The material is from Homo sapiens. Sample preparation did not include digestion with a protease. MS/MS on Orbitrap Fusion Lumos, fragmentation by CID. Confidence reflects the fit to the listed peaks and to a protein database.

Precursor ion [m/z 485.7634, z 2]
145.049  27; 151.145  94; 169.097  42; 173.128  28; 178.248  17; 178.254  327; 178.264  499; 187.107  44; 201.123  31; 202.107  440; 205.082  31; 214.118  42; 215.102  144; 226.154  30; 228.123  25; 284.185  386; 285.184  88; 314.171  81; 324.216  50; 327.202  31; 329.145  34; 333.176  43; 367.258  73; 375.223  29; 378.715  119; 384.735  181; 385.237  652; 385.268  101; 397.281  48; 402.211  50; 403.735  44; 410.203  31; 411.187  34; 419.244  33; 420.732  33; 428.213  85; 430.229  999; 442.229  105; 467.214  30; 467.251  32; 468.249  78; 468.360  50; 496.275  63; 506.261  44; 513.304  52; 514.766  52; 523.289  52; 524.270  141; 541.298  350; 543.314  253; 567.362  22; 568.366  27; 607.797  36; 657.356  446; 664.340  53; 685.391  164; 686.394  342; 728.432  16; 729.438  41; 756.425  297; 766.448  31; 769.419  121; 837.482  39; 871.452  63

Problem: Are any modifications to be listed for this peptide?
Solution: None.

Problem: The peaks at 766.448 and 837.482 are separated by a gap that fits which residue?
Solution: Difference 71.034, in line with alanine (A) (residue mass 71.037).

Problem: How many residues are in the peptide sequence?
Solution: 9 residues.

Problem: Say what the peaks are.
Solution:
ion	m/z
y2 +AD	205.08
y3 +K	333.18
y4 +P	430.23
y5 +L	543.31
y6 +N	657.36
y7 +V	756.43
y7 2+	378.72
y8 +D	871.45
b2 +VD	215.10
b3 +V	314.17
b4 +N	428.21
b5 +L	541.30
b7 +PK	766.45
b8 +A	837.48
b8 2+	419.24
b4-H2O	410.20
b4-NH3	411.19
b5-H2O	523.29
b5-NH3	524.27
a2	187.11
a5	513.30
internal VN	214.12
internal PK	226.15
internal VNL	327.20
internal DVN	329.15
internal DVNL	442.23

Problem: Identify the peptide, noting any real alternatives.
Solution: VDVNLPKAD (confidence 0.99)

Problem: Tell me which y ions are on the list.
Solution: y2, y3, y4, y5, y6, y7 and y8.

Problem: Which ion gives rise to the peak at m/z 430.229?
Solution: The m/z 430.229 peak is y4, meaning the last 4 residues (PKAD), charge 1+.

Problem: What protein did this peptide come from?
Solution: Neuroblast differentiation-associated protein AHNAK (AHNAK, Q09666), residues 769 to 777.

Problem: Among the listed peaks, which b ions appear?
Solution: b2, b3, b4, b5, b7 and b8.